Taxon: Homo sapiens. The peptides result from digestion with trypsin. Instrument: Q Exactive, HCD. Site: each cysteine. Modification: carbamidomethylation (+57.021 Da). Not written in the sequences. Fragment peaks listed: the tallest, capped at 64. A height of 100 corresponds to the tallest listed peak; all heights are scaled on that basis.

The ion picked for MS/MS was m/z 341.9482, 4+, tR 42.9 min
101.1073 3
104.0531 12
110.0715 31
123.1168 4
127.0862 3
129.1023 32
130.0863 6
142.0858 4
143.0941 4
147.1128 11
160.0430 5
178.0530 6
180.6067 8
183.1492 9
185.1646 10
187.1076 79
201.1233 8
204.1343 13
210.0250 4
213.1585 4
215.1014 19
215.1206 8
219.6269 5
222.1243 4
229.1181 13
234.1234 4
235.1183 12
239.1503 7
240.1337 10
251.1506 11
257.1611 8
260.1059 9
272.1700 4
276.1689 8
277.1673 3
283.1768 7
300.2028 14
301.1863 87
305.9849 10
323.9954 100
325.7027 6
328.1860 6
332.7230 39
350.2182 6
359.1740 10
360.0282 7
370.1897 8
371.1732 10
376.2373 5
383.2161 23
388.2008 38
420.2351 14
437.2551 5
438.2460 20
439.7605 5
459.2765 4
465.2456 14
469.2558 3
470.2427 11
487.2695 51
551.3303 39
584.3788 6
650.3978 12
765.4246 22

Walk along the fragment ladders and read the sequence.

The neutral mass calculated from the precursor m/z 341.9482 and charge 4+ is 1363.764 Da.

We read the y series from the C-terminus, starting from water plus a proton (19.018):
y1 147.1128: +128.0950 = K
y2 204.1343: +57.0215 = G
y3 301.1863: +97.0520 = P
y4 438.2460: +137.0597 = H
y5 551.3303: +113.0843 = L/I
y6 650.3978: +99.0675 = V
y7 765.4246: +115.0268 = D
Remaining mass between the last y ion and MH+: 599.35 = a gap, not read here

b ladder, read from the N-terminal end, beginning with a proton (1.007):
b2 257.1611: +256.1538 = a gap, perhaps K + Q
b3 388.2008: +131.0397 = M
b4 487.2695: +99.0687 = V

Given the precursor mass, the b ion at 487.2695 and the y ion at 765.4246 break bonds that are 113.08 apart: L/I

The steps fix [256.1538 Da]MVLDVLHPGK, where a mass stands for residues that they leave open. L stands for leucine or isoleucine, which have the same mass.

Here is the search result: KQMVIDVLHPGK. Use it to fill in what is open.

The gap of 256.1538 is KQ, calculated 256.154.
Its calculated mass is 1363.765 Da, and the precursor gives 1363.764.

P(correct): 99%
Matched peaks: y1 (147.1128); y2 (204.1343); y3 (301.1863); y4 (438.2460); y4 2+ (219.6269); y5 (551.3303); y5 2+ (276.1689); y6 (650.3978); y6 2+ (325.7027); y7 (765.4246); y7 2+ (383.2161); y8 2+ (439.7605); b2 (257.1611); b3 (388.2008); b4 (487.2695); y1-H2O (129.1023); y1-NH3 (130.0863); y2-NH3 (187.1076); y3-H2O (283.1768); y4-H2O (420.2351); b2-H2O (239.1503); b2-NH3 (240.1337); b3-H2O (370.1897); b3-NH3 (371.1732); b4-H2O (469.2558); b4-NH3 (470.2427); a1 (101.1073); a4 (459.2765); int. VI-CO (185.1646); int. ID-CO (201.1233); int. VI (213.1585); int. DV (215.1014); int. ID (229.1181); int. HP (235.1183); int. LH (251.1506); int. QM (260.1059); int. VID (328.1860); int. VLH (350.2182); int. QMV (359.1740); int. DVLH (465.2456); imm M (104.0531); imm H (110.0715)